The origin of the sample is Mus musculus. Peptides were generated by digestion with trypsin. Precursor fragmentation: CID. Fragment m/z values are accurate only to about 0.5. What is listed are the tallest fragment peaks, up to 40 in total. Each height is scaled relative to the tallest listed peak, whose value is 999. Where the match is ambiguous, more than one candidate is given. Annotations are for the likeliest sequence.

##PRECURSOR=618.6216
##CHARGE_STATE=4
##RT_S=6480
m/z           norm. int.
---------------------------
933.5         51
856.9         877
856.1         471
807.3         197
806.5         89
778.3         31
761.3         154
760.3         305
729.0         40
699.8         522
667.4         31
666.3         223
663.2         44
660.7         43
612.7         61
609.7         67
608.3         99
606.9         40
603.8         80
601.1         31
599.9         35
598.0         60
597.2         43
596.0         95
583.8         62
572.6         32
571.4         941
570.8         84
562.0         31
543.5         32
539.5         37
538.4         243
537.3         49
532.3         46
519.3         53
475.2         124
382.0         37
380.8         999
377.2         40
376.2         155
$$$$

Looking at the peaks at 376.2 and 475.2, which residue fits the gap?
The spacing of 99.0 matches valine (V), whose residue mass is 99.1.

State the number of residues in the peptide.
Its length is 17 residues.

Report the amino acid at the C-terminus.
Lysine (K).

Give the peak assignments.
y1 (376.2), y2 (475.2), y5 (760.3), y5++ (380.8), b9++ (729.0), b10++ (778.3), b11++ (807.3), b12++ (856.9), b14++ (933.5), y1 isotope (377.2), y5 isotope (761.3)

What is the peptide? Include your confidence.
[TMT6plex]-SWDTK[TMT6plex]PGLLVGVPGMVK[TMT6plex]
Probability: 0.99